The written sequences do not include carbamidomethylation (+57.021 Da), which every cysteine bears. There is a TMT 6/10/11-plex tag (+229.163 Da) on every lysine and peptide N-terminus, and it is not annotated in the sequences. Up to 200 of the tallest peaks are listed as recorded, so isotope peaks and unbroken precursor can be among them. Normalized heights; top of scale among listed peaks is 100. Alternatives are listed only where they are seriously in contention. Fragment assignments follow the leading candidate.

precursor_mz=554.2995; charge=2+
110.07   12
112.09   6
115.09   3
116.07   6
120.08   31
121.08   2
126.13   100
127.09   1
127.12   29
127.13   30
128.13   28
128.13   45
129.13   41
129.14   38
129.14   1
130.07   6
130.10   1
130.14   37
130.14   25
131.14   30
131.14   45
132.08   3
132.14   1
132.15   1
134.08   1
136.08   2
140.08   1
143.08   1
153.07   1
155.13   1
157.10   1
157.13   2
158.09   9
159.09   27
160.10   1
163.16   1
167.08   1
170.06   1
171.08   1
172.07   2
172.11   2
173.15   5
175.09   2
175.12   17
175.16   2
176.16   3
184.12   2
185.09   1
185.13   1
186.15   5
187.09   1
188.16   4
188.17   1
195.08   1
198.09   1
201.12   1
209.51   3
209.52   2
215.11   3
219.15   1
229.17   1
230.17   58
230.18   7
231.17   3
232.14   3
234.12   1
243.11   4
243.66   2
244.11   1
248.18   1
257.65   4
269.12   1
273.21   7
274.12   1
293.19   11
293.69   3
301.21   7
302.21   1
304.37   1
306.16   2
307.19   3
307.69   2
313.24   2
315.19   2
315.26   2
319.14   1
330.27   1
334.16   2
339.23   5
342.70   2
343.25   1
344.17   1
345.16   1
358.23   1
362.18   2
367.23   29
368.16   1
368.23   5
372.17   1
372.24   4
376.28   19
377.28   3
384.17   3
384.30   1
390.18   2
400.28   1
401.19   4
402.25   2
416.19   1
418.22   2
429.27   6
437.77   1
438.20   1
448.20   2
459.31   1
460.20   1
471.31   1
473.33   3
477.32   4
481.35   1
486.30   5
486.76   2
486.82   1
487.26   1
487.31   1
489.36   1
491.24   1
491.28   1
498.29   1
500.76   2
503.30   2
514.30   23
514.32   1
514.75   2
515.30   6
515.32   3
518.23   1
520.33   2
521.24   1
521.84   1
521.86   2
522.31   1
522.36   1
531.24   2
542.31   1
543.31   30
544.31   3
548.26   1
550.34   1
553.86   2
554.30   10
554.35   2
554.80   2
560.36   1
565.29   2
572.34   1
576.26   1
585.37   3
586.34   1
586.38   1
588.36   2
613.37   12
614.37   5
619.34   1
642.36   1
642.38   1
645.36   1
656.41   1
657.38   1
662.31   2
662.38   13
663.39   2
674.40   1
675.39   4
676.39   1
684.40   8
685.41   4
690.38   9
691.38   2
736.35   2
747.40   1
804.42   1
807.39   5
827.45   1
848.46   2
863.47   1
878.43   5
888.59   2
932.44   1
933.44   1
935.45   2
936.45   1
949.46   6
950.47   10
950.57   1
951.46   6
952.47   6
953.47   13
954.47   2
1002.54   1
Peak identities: R-NH3 immonium 112.09; F immonium 120.08; F immonium iso1 121.08; tag reporter 126.13; tag reporter 127.12; tag reporter 127.13; tag reporter 128.13; tag reporter 128.13; tag reporter 129.13; tag reporter 129.14; tag reporter 129.14; tag reporter 130.14; tag reporter 130.14; tag reporter 131.14; tag reporter 131.14; tag reporter iso1 132.14; tag reporter iso1 132.15; y1-NH3 158.09; W immonium 159.09; W immonium iso1 160.10; y1 175.12; y2-NH3 215.11; whole tag 230.17; whole tag iso1 231.17; y2 232.14; int. AGN 243.11; a1 273.21; b1 301.21; b1 iso1 302.21; int. GNF 319.14; b2 372.24; int. AGNF 390.18; y3-NH3 401.19; y3 418.22; b3 429.27; int. NFW 448.20; a4 515.32; b4 543.31; b4 iso1 544.31; y4-NH3 548.26; p^2+ 554.30; p^2+ iso1 554.80; y4 565.29; y5-NH3 662.31; a5 662.38; a5 iso1 663.39; b5 690.38; b5 iso1 691.38; y6 736.35; y7 807.39
Proposed sequence: AAGNFWGR (0.99)
Theoretical neutral mass: 1106.5824 Da; Bonds covered: 7 of 7; Measured neutral mass: 1106.584 Da

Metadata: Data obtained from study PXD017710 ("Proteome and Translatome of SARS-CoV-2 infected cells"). The origin of the sample is Homo sapiens. Protease: trypsin. Fragmentation: HCD; instrument: Q Exactive HF.